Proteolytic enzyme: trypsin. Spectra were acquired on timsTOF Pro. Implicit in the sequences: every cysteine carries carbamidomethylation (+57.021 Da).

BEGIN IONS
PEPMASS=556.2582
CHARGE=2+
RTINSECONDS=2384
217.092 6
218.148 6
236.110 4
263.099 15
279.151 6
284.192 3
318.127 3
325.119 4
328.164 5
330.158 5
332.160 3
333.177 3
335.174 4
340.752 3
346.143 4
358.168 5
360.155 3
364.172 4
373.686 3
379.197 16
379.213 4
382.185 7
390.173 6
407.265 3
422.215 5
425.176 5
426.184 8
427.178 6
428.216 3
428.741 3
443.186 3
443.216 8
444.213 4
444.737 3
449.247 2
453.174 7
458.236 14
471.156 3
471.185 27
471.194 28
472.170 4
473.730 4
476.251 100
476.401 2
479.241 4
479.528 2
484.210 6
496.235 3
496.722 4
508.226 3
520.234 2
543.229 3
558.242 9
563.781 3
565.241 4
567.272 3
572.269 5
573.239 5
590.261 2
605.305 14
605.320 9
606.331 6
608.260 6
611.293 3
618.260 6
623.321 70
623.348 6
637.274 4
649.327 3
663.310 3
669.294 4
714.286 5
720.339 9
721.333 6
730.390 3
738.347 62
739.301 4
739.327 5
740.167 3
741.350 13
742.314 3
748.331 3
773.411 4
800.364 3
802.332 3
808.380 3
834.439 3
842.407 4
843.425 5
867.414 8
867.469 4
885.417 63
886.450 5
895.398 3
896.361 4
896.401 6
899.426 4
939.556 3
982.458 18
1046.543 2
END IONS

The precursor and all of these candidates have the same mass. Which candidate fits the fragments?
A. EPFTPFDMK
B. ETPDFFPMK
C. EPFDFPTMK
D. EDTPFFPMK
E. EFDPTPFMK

C
Matching b and y ions: 5 for A, 3 for B, 7 for C, 3 for D and 2 for E.

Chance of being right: 0.99
What each peak is: y(4) 476.25, y(5) 623.32, y(7) 885.42, y(6) 738.35, b(4)-H2O 471.19, y(8) 982.46, y(3) 379.20, int. FD 263.10, y(4)-H2O 458.24, y(5)-H2O 605.31, y(6)-H2O 720.34, y(7)++ 443.22, y(7)-H2O 867.41, b(5)-H2O 618.26, y(6)-NH3 721.33, int. PFD 360.16